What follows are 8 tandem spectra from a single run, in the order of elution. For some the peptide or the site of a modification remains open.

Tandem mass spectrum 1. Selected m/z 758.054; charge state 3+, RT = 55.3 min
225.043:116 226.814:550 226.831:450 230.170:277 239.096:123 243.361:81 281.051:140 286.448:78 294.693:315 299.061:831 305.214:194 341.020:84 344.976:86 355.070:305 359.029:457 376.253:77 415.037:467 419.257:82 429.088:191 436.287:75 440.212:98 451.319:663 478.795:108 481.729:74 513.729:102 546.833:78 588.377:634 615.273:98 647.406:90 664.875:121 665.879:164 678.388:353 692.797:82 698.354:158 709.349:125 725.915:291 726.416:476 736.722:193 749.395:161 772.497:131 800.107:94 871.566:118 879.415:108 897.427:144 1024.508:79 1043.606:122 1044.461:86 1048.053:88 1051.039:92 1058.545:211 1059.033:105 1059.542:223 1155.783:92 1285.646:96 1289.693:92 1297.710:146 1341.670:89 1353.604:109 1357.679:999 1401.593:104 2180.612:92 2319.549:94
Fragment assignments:
y1: 451.319
y2: 588.377
y2 2+: 294.693
y4: 772.497
y5: 871.566
y5 2+: 436.287
y7: 1043.606
b1: 376.253
b3: 709.349
b5: 897.427
b6: 1044.461
b10: 1401.593
b5-H2O: 879.415
parent-CH4SO 3+: 736.722
tag ion: 305.214
Possible identities:
1. (+304.21)-AW(+31.99)DSTM(+15.99)NAGDVALHK(+304.21) (very likely, 90%)
Explained intensity: 25%; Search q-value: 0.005; Protein match: Uncharacterized protein (Bd2212, Q6ML11); Position in protein: 245-259

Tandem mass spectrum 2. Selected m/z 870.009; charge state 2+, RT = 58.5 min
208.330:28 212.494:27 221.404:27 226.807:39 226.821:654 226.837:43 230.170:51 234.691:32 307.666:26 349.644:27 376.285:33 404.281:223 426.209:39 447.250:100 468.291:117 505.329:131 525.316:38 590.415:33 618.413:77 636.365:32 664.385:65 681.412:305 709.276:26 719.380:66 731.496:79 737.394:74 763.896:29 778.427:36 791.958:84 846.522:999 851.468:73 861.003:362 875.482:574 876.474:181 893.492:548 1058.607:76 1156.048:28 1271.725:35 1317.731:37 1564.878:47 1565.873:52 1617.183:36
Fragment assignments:
y4: 468.291
y6: 681.412
y8: 893.492
y8 2+: 447.250
b1: 404.281
b2: 505.329
b3: 618.413
b4: 731.496
b5: 846.522
b7: 1058.607
b9: 1271.725
b9 2+: 636.365
y6-NH3: 664.385
y8-NH3: 876.474
y12-H2O: 1317.731
a1: 376.285
a3: 590.415
parent-H2O 2+: 861.003
int(PN(+0.98)GR): 426.209
Possible identities:
1. (+304.21)-VTIIDPN(+0.98)GRPPVR (near certain, 98%)
Explained intensity: 62%; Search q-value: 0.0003

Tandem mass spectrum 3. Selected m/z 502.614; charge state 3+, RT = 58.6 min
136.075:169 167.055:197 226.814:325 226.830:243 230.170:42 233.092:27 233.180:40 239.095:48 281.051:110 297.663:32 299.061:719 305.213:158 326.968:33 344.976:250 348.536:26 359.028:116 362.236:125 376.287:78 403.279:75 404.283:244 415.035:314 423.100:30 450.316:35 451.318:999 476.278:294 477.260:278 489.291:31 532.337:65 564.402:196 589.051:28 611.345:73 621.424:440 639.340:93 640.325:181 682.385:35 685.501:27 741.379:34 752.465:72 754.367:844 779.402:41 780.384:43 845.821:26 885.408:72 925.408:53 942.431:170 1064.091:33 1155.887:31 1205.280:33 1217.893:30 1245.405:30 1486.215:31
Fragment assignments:
y1: 451.318
y2: 564.402
y3: 621.424
y4: 752.465
b1: 362.236
b2: 477.260
b3: 640.325
b4: 754.367
b5: 885.408
b6: 942.431
b6-NH3: 925.408
imm. Y: 136.075
tag ion: 305.213
Possible identities:
1. (+304.21)-GN(+0.98)YNMGLK(+304.21) (toss-up, 55%)
2. (+304.21)-GNYN(+0.98)MGLK(+304.21) (toss-up, 40%)
Positional isomers that this scan does not fully resolve.
Protein match: Large ribosomal subunit protein uL5 (rplE, Q6MJ25); Position in protein: 126-133

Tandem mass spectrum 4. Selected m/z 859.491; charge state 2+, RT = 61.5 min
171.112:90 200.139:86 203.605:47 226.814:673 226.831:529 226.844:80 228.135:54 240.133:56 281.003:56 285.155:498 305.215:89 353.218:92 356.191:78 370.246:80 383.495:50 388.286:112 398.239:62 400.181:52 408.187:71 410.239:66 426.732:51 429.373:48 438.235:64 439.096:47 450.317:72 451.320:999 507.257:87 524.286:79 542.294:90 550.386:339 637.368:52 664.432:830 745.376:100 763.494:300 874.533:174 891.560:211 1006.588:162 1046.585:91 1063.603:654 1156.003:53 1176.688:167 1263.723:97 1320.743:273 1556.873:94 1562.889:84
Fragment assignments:
y1: 451.320
y2: 550.386
y3: 664.432
y4: 763.494
y5: 891.560
y6: 1006.588
y7: 1063.603
y8: 1176.688
y9: 1263.723
y10: 1320.743
b2: 171.112
b3: 285.155
b4: 398.239
b6: 542.294
y5-NH3: 874.533
y7-NH3: 1046.585
b5-NH3: 438.235
b6-H2O: 524.286
b7-H2O: 637.368
a4: 370.246
int(NL-CO): 200.139
int(NL): 228.135
int(ANLG): 356.191
int(GDQV): 400.181
tag ion: 305.215
Possible identities:
1. VANLGSLGDQVNVK(+304.21) (near certain, 99%)
Explained intensity: 70%; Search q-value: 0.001

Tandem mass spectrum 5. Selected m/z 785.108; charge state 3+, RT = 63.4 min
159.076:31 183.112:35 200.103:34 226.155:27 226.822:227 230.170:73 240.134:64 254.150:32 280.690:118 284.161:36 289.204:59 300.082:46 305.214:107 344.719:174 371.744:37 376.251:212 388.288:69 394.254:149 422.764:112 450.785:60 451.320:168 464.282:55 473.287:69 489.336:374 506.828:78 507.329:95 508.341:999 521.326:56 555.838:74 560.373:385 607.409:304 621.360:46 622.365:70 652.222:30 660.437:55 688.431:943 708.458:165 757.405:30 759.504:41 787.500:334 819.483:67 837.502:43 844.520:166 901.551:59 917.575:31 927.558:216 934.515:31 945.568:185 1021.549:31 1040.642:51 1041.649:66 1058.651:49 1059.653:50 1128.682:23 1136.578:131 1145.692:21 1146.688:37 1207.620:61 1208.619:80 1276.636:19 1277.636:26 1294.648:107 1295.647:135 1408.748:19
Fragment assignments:
y1: 451.320
b1: 376.251
b2: 489.336
b3: 560.373
b4: 688.431
a4: 660.437
tag ion: 305.214
Possible identities:
1. (+304.21)-AIAQMK(+304.21)TN(+0.98)GTM(+15.99)EK(+304.21) with an M+1 precursor (very likely, 90%)
Explained intensity: 29%; Protein match: Probable amino-acid ABC transporter binding protein (Bd0728, Q6MPW1); Position in protein: 225-237

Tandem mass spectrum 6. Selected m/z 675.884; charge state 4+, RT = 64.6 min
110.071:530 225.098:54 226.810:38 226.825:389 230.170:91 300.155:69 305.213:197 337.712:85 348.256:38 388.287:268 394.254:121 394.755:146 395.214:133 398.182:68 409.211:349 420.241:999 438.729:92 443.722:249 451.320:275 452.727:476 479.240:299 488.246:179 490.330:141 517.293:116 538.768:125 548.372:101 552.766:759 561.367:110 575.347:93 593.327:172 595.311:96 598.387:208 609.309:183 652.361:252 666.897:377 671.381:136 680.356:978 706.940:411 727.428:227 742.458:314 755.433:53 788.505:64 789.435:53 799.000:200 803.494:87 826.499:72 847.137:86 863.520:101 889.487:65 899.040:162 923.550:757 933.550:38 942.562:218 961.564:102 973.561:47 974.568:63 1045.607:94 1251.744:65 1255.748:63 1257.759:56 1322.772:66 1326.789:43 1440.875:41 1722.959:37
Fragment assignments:
y1: 451.320
y2: 598.387
y3: 727.428
y4: 826.499
y5: 923.550
y7 2+: 706.940
y8 2+: 742.458
y9 2+: 799.000
y10 2+: 863.520
y11 2+: 899.040
y12 2+: 942.562
b1: 420.241
b2: 517.293
b3: 680.356
b4 2+: 409.211
b5 2+: 452.727
b6 2+: 488.246
b7 2+: 552.766
b8 2+: 609.309
b11 2+: 889.487
b11 3+: 593.327
y12-H2O 2+: 933.550
b5-H2O 2+: 443.722
b6-H2O 2+: 479.240
a3: 652.361
parent-H2O 4+: 671.381
int(HS): 225.098
int(PYH): 398.182
int(GK(+304.21)): 490.330
int(AGK(+304.21)): 561.367
imm. H: 110.071
tag ion: 305.213
Possible identities:
1. (+304.21)-DPYHSAELAGK(+304.21)PVEFK(+304.21) (near certain, 99%)
Explained intensity: 74%; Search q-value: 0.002; Protein match: Trigger factor (tig, Q6MH01); Position in protein: 221-236; Cleavage: one end was not made by the enzyme

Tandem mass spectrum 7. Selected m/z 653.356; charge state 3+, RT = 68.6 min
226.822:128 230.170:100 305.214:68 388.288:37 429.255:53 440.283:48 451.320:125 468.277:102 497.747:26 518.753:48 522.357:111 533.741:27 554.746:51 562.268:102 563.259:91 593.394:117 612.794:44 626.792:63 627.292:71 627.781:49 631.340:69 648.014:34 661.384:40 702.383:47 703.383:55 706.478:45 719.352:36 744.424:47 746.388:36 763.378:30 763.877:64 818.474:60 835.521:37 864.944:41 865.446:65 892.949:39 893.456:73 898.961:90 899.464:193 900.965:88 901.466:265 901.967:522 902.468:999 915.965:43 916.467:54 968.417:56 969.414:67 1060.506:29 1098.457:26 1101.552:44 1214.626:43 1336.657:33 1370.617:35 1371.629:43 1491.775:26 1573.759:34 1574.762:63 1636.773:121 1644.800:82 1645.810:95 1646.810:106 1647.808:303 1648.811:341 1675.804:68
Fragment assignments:
y1: 451.320
y2: 522.357
y3: 593.394
y4: 706.478
y5: 835.521
y9: 1214.626
b1: 468.277
b2: 631.340
b3: 744.424
a1: 440.283
tag ion: 305.214
Possible identities:
1. (+304.21)-YYLGNADEIAAK(+304.21) plus a sodium ion in place of a proton (+21.982 Da), site not determined (toss-up, 40%)

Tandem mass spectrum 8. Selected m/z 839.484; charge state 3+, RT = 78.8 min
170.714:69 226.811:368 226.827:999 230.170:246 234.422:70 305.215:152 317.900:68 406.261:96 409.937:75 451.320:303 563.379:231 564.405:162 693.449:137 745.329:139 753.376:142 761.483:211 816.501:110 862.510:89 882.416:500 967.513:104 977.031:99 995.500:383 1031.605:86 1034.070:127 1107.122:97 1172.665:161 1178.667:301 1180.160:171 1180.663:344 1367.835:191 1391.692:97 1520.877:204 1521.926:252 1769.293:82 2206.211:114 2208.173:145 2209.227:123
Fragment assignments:
y1: 451.320
y2: 564.405
y3: 693.449
y4 2+: 563.379
y8 2+: 761.483
b1: 406.261
b3: 753.376
b4: 882.416
b5: 995.500
b9: 1391.692
b11 2+: 977.031
a5: 967.513
tag ion: 305.215
Possible identities:
1. (+304.21)-TW(+31.99)EEIPALDK(+304.21)ELK(+304.21) (very likely, 90%)
Explained intensity: 36%; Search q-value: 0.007; Protein match: Maltose/maltodextrin-binding periplasmic protein (malE, P0AEX9); Position in protein: 154-166

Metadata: Digestion protease: trypsin. The instrument used was Orbitrap Fusion Lumos.